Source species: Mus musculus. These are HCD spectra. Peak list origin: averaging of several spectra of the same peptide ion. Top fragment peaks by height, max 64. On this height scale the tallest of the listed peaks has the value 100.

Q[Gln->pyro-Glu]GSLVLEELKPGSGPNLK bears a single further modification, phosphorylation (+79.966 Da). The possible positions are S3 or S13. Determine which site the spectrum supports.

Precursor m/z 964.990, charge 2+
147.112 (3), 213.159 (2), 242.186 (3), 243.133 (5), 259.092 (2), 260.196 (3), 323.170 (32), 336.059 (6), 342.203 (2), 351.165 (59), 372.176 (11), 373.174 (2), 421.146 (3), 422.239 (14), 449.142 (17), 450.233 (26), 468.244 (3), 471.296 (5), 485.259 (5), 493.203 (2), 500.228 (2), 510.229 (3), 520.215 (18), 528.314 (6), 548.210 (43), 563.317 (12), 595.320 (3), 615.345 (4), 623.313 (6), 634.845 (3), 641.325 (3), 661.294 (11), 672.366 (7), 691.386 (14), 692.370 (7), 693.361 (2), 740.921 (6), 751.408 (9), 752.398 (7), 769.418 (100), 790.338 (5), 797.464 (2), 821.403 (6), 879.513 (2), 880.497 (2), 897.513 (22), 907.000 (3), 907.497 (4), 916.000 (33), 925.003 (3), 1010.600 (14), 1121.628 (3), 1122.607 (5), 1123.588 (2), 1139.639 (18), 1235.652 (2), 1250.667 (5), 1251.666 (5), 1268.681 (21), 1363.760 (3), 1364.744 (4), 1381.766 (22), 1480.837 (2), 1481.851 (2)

The modification sits at S3, so the peptide is Q[Gln->pyro-Glu]GS[Phospho]LVLEELKPGSGPNLK. Looking at b5+ at 548.210, y8+ at 769.418 and y9+ at 897.513, the match is with S3, not with S13.

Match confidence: almost certain, 99%
Assigned peaks: y8+ (769.418) | b4-H3PO4+ (351.165) | b5+ (548.210) | precursor-H3PO4++ (916.000) | b5-H3PO4+ (450.233) | y9+ (897.513) | y13+ (1381.766) | y12+ (1268.681) | a5+ (520.215) | y11+ (1139.639) | b4+ (449.142) | y10+ (1010.600) | y13++ (691.386) | b6-H3PO4+ (563.317) | b6+ (661.294) | int LEE (372.176) | y8-H2O+ (751.408) | y8-NH3+ (752.398) | y7+ (672.366) | y5+ (528.314) | b8-H3PO4+ (821.403) | y14++ (740.921) | b3+ (336.059) | y11-NH3+ (1122.607) | int LE (243.133) | y4+ (471.296) | b7+ (790.338) | y12-NH3+ (1251.666) | y12-H2O+ (1250.667) | int LEEL (485.259) | y6+ (615.345) | y13-NH3+ (1364.744) | y1+ (147.112) | y11-H2O+ (1121.628) | a4+ (421.146) | y2-H2O+ (242.186) | y2+ (260.196) | int PGSGPN (510.229) | y12++ (634.845) | y13-H2O+ (1363.760) | int LEE M+1 (373.174) | int LV (213.159) | y15++ (797.464) | int VLE (342.203) | int EE (259.092) | y14+ M+1 (1481.851) | y14+ (1480.837)